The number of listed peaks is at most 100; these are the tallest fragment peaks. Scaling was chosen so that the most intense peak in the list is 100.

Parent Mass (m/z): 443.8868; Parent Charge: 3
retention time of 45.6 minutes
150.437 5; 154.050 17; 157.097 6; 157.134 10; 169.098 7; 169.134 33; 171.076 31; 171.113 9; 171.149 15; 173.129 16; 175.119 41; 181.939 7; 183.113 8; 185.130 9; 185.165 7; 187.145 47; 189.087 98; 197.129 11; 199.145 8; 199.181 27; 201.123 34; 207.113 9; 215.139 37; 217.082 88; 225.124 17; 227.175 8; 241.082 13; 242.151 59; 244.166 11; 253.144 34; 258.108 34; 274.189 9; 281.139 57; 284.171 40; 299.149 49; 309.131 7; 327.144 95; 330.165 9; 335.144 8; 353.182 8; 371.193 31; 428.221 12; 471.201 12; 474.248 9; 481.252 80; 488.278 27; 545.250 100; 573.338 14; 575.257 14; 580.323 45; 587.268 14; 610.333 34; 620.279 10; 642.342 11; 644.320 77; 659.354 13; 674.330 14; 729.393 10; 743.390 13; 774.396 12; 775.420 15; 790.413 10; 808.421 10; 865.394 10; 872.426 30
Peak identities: y2 +HK 284.171, y5 +GGM(ox) 545.250, y6 +V 644.320, y7 +V 743.390, y8 +E 872.426, b2 +SE 217.082, b3 +L 330.165, b5 +QE 587.268, y4-NH3 471.201, y5-CH4SO 481.252, y6-CH4SO 580.323, a2 189.087, internal-ELQ-H2O 353.182, internal-ELQ 371.193
Peptide call: SELQEVVGGM(ox)HK
How sure: 0.99
Modifications: oxidation on M10; Molecular formula: C55H92N16O20S; Calculated monoisotopic mass: 1328.6395 Da; Mass error: -0.7 ppm; Explained intensity: 39%; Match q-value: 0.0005; Source protein: RS24, ribosomal protein 24 40S small ribosomal subunit (RS24, B8C5V1); Neutral mass: 1328.639 Da

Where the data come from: Experimental condition: organism: Thalassiosira pseudonana; strain: CCMP1335; material: whole cells; treatment: cobalt added (no zinc); time: log phase; medium: EDTA-buffered trace metal seawater medium. Digestion: trypsin. Measured on Q Exactive.